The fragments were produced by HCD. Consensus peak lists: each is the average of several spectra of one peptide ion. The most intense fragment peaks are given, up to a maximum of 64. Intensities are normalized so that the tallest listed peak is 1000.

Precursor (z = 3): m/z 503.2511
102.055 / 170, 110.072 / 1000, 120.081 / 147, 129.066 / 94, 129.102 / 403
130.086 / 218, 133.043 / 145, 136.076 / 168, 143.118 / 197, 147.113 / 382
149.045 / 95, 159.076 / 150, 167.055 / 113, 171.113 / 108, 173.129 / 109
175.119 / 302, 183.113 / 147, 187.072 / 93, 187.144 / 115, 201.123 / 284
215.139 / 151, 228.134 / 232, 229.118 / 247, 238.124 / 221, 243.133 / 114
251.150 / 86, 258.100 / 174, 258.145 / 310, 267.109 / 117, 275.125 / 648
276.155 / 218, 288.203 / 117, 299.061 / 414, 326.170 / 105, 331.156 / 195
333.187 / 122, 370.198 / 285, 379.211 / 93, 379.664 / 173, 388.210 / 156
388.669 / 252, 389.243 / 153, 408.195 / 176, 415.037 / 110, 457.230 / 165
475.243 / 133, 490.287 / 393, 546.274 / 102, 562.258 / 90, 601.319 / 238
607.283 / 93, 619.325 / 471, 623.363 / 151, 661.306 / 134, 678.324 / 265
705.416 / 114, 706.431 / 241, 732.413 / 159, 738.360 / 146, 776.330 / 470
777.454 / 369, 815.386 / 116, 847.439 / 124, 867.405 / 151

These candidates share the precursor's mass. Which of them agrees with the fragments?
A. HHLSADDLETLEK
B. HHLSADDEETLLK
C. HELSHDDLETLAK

A. Match counts for b and y ions: 16 for A, 13 for B and 2 for C.

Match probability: 99%
Labelled peaks:
m/z 102.06: Imm-E
m/z 110.07: Imm-H
m/z 129.10: y1-H2O
m/z 130.09: y1-NH3
m/z 147.11: y1
m/z 159.08: int. SA
m/z 173.13: int. LS-CO
m/z 183.11: int. LS-H2O
m/z 187.07: int. AD
m/z 187.14: int. TL-CO
m/z 201.12: int. LS
m/z 215.14: int. TL
m/z 229.12: b4-H2O^2
m/z 238.12: b4^2
m/z 243.13: int. LE
m/z 251.15: int. HL
m/z 258.15: y2-H2O
m/z 275.13: b2
m/z 276.16: y2
m/z 331.16: b6^2
m/z 370.20: b3-H2O
m/z 379.66: b7-H2O^2
m/z 388.21: b3
m/z 388.67: b7^2
m/z 389.24: y3
m/z 457.23: b4-H2O
m/z 475.24: b4
m/z 490.29: y4
m/z 546.27: b5
m/z 601.32: y5-H2O
m/z 619.33: y5
m/z 661.31: b6
m/z 732.41: y6
m/z 776.33: b7
m/z 847.44: y7